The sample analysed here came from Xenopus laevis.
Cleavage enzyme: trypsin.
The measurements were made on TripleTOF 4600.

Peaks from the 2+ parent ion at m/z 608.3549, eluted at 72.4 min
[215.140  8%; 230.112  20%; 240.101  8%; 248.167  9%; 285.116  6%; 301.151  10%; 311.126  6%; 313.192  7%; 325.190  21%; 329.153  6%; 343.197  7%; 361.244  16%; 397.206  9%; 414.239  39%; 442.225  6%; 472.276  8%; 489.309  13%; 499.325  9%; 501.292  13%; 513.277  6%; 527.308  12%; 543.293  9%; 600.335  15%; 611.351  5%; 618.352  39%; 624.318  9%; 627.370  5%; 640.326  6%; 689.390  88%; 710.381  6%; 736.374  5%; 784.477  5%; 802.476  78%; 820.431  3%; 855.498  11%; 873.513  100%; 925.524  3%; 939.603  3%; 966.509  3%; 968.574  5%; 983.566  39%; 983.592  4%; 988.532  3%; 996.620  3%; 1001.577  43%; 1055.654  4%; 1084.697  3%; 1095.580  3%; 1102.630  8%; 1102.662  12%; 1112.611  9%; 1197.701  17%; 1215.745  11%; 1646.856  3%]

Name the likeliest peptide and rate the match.
LTQALAEQLTK, very strong, 99%

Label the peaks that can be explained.
- 215.140: b2
- 248.167: y2
- 301.151: internal-TQA
- 313.192: internal-QAL
- 325.190: b3-H2O
- 343.197: b3
- 361.244: y3
- 397.206: b4-NH3
- 414.239: b4
- 472.276: y4-NH3
- 489.309: y4
- 501.292: y9^2
- 543.293: y10-NH3^2
- 600.335: y5-H2O
- 618.352: y5
- 689.390: y6
- 710.381: b7-NH3
- 784.477: y7-H2O
- 802.476: y7
- 855.498: y8-H2O
- 873.513: y8
- 983.566: y9-H2O
- 1001.577: y9
- 1102.630: y10

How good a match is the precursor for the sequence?
We calculate m/z 608.3508, so the error is +6.7 ppm.

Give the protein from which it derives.
Vitellogenin-A2 (P18709), residues 95 to 105 (not unique: other genes encoding it, 2).

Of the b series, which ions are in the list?
b2, b3 and b4.

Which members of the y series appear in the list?
y2, y3, y4, y5, y6, y7, y8, y9 and y10.